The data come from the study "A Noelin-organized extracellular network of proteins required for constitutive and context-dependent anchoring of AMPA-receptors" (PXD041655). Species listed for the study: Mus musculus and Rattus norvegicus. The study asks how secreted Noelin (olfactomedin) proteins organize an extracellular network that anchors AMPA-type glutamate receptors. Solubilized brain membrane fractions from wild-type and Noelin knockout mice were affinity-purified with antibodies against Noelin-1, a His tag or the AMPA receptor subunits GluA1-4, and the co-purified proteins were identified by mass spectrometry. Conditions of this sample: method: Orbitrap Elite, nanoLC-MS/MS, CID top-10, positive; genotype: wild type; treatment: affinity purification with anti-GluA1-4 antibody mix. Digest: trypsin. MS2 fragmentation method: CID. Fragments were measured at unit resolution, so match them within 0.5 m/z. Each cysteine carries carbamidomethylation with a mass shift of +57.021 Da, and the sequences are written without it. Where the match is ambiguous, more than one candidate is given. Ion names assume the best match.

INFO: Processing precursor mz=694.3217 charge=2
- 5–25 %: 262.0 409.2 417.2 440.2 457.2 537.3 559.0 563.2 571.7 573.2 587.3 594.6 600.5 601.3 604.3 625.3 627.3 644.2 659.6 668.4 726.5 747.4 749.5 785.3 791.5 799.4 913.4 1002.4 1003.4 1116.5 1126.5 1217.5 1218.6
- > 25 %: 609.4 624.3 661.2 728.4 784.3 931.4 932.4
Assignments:
262.0: y2
409.2: y3
440.2: b5-NH3
457.2: b5
537.3: y4
559.0: y9++
587.3: b6-NH3
600.5: y10-H2O++
604.3: b6
609.4: y10++
624.3: y5
625.3: y5 13C
747.4: b7-NH3
784.3: y6
785.3: y6 13C
913.4: y7-H2O
931.4: y7
932.4: y7 13C
1002.4: y8
1003.4: y8 13C
1116.5: y9
1126.5: b10
1217.5: y10
1218.6: y10 13C
Proposed peptide: AVTNAFCSQFSR (confidence 0.99)
Formula: C59H90N18O19S; Calculated monoisotopic mass: 1386.6350 Da; Share of listed intensity explained: 62%; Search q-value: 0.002; Cleavage: one end was not made by the enzyme